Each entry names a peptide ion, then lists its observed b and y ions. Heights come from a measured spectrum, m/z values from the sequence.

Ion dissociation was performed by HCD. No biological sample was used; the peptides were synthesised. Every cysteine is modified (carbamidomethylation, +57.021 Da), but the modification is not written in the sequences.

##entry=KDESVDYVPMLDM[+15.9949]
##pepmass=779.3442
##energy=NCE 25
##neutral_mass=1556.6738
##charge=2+
peak_mz:166.053; height:260; id:y1
peak_mz:281.080; height:290; id:y2
peak_mz:373.172; height:10; id:b3
peak_mz:394.164; height:150; id:y3
peak_mz:517.245; height:20; id:b9++
peak_mz:525.205; height:30; id:y4
peak_mz:559.272; height:60; id:b5
peak_mz:622.258; height:999; id:y5
peak_mz:674.299; height:50; id:b6
peak_mz:721.326; height:110; id:y6
peak_mz:837.362; height:120; id:b7
peak_mz:936.431; height:769; id:b8
peak_mz:1033.484; height:20; id:b9
peak_mz:1164.524; height:100; id:b10
peak_mz:1277.608; height:100; id:b11
peak_mz:1392.635; height:50; id:b12
$$$$

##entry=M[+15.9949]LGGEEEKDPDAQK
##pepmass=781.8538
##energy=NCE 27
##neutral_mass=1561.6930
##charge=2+
peak_mz:147.113; height:120; id:y1
peak_mz:261.127; height:160; id:b2
peak_mz:275.171; height:80; id:y2
peak_mz:318.148; height:40; id:b3
peak_mz:346.208; height:240; id:y3
peak_mz:504.212; height:80; id:b5
peak_mz:558.288; height:999; id:y5
peak_mz:633.255; height:40; id:b6
peak_mz:651.794; height:240; id:y12++
peak_mz:673.315; height:120; id:y6
peak_mz:708.336; height:40; id:y13++
peak_mz:708.801; height:80; id:b13++
peak_mz:762.297; height:40; id:b7
peak_mz:801.410; height:80; id:y7
peak_mz:930.453; height:80; id:y8
peak_mz:1005.419; height:559; id:b9
peak_mz:1059.495; height:80; id:y9
peak_mz:1217.499; height:120; id:b11
peak_mz:1245.559; height:40; id:y11
peak_mz:1288.536; height:40; id:b12
peak_mz:1302.581; height:160; id:y12
peak_mz:1416.595; height:40; id:b13
$$$$

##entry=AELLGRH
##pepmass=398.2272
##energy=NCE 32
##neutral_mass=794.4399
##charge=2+
peak_mz:156.077; height:190; id:y1
peak_mz:201.087; height:799; id:b2
peak_mz:241.645; height:90; id:y4++
peak_mz:298.187; height:100; id:y5++
peak_mz:312.178; height:40; id:y2
peak_mz:314.171; height:120; id:b3
peak_mz:362.709; height:20; id:y6++
peak_mz:369.199; height:739; id:y3
peak_mz:482.283; height:999; id:y4
peak_mz:595.367; height:799; id:y5
peak_mz:640.378; height:20; id:b6
peak_mz:724.410; height:80; id:y6
$$$$

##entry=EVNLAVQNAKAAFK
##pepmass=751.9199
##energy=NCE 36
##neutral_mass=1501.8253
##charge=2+
peak_mz:147.113; height:200; id:y1
peak_mz:229.118; height:346; id:b2
peak_mz:294.181; height:240; id:y2
peak_mz:343.161; height:999; id:b3
peak_mz:365.218; height:200; id:y3
peak_mz:436.255; height:373; id:y4
peak_mz:456.245; height:320; id:b4
peak_mz:488.782; height:40; id:y9++
peak_mz:524.301; height:67; id:y10++
peak_mz:527.282; height:213; id:b5
peak_mz:564.350; height:320; id:y5
peak_mz:635.388; height:226; id:y6
peak_mz:749.430; height:333; id:y7
peak_mz:754.409; height:133; id:b7
peak_mz:877.489; height:493; id:y8
peak_mz:976.557; height:679; id:y9
peak_mz:1047.595; height:706; id:y10
peak_mz:1160.679; height:107; id:y11
peak_mz:1274.722; height:67; id:y12
$$$$

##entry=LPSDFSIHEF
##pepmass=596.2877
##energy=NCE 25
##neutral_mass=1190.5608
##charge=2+
peak_mz:166.086; height:61; id:y1
peak_mz:211.144; height:81; id:b2
peak_mz:295.129; height:20; id:y2
peak_mz:298.176; height:10; id:b3
peak_mz:413.203; height:30; id:b4
peak_mz:432.188; height:91; id:y3
peak_mz:449.227; height:71; id:b8++
peak_mz:513.748; height:161; id:b9++
peak_mz:539.746; height:999; id:y9++
peak_mz:545.272; height:20; id:y4
peak_mz:560.271; height:10; id:b5
peak_mz:632.304; height:50; id:y5
peak_mz:647.304; height:20; id:b6
peak_mz:760.388; height:20; id:b7
peak_mz:779.372; height:61; id:y6
peak_mz:894.399; height:50; id:y7
peak_mz:897.446; height:40; id:b8
peak_mz:981.431; height:212; id:y8
peak_mz:1078.484; height:91; id:y9
$$$$

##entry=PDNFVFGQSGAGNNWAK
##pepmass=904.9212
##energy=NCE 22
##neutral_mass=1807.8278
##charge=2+
peak_mz:327.130; height:20; id:b3
peak_mz:474.198; height:30; id:b4
peak_mz:573.267; height:40; id:b5
peak_mz:720.335; height:20; id:b6
peak_mz:817.395; height:20; id:y8
peak_mz:904.427; height:20; id:y9
peak_mz:905.415; height:999; id:b8
peak_mz:1089.507; height:50; id:y11
peak_mz:1236.576; height:80; id:y12
peak_mz:1335.644; height:20; id:y13
$$$$

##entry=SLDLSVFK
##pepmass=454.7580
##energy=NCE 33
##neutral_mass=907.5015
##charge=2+
peak_mz:147.113; height:300; id:y1
peak_mz:201.123; height:450; id:b2
peak_mz:294.181; height:639; id:y2
peak_mz:316.150; height:390; id:b3
peak_mz:393.250; height:150; id:y3
peak_mz:480.282; height:280; id:y4
peak_mz:593.366; height:280; id:y5
peak_mz:708.393; height:999; id:y6
peak_mz:821.477; height:40; id:y7
$$$$

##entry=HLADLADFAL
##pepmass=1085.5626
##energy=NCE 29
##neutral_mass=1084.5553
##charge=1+
peak_mz:251.150; height:470; id:b2
peak_mz:322.187; height:180; id:b3
peak_mz:437.214; height:519; id:b4
peak_mz:550.298; height:549; id:b5
peak_mz:621.336; height:559; id:b6
peak_mz:649.356; height:10; id:y6
peak_mz:736.362; height:919; id:b7
peak_mz:835.420; height:40; id:y8
peak_mz:883.431; height:929; id:b8
peak_mz:948.504; height:20; id:y9
peak_mz:954.468; height:999; id:b9
$$$$

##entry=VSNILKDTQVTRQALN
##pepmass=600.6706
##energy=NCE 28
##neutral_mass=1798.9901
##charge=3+
peak_mz:133.061; height:999; id:y1
peak_mz:187.108; height:237; id:b2
peak_mz:246.145; height:131; id:y2
peak_mz:301.151; height:210; id:b3
peak_mz:414.235; height:158; id:b4
peak_mz:500.277; height:53; id:b9++
peak_mz:527.319; height:79; id:b5
peak_mz:573.299; height:26; id:y10++
peak_mz:637.347; height:131; id:y11++
peak_mz:678.386; height:53; id:b12++
peak_mz:693.889; height:368; id:y12++
peak_mz:702.389; height:342; id:y6
peak_mz:742.415; height:210; id:b13++
peak_mz:770.441; height:53; id:b7
peak_mz:777.934; height:868; id:b14++
peak_mz:801.458; height:237; id:y7
peak_mz:807.452; height:421; id:y14++
peak_mz:834.476; height:657; id:b15++
peak_mz:850.968; height:500; id:y15++
peak_mz:871.488; height:53; id:b8
peak_mz:999.547; height:105; id:b9
peak_mz:1030.564; height:26; id:y9
peak_mz:1145.591; height:53; id:y10
$$$$